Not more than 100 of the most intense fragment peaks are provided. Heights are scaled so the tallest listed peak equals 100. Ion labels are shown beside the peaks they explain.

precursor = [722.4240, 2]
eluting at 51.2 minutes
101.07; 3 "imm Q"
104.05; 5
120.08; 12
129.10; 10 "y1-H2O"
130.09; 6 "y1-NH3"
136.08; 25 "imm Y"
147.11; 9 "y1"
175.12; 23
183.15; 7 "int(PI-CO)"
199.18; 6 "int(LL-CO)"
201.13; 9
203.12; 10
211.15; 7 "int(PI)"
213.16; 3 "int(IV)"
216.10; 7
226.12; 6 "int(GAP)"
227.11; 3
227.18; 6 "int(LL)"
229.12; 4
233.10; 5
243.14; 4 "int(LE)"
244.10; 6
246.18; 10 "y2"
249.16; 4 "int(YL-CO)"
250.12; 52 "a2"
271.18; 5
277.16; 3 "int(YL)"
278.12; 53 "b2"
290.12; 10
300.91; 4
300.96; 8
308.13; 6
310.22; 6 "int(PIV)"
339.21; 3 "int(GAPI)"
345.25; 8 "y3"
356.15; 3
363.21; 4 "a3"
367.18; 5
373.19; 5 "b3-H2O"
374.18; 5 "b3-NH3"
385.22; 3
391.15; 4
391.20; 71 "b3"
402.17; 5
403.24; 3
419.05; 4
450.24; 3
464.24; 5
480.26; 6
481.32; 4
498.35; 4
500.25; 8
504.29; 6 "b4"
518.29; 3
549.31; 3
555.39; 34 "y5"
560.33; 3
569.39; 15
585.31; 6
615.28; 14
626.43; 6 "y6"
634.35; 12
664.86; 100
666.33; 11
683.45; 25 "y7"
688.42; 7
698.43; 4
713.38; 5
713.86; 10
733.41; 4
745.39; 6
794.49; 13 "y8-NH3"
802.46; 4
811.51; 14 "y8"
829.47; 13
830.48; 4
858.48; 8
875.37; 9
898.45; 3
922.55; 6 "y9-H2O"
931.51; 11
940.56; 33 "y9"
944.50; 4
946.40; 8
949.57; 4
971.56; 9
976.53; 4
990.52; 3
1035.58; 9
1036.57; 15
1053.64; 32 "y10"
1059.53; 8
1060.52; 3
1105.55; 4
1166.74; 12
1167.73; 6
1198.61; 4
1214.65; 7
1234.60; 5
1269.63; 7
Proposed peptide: NYLLEQGAPIVVK
ID confidence: 99%
Monoisotopic mass: 1442.8133 Da
Matched intensity: 47%
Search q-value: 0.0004
From protein: Phosphoribosylamine--glycine ligase (purD, A0A1D2LE71)
Organism: Brochothrix thermosphacta
Measured neutral mass: 1442.833 Da
Likely interfering peptide: DLRDDMEAPLLR [z=2] - 175.12 [y1], 229.12 [b2], 385.22 [b3], 498.35 [y4], 500.25 [b4], 569.39 [y5], 615.28 [b5], 698.43 [y6], 829.47 [y7], 875.37 [b7], 944.50 [y8], 1059.53 [y9], 1269.63 [b11]

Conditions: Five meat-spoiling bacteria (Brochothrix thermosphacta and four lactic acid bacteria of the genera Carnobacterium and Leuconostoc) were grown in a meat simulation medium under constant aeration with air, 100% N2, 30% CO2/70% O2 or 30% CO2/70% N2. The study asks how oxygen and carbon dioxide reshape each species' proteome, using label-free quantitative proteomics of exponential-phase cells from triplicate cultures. Conditions of this sample: material: bacterial cells; medium: meat simulation medium; time: exponential growth phase. Digestion protease: trypsin. Fragmentation by HCD; spectra measured on Q Exactive HF-X.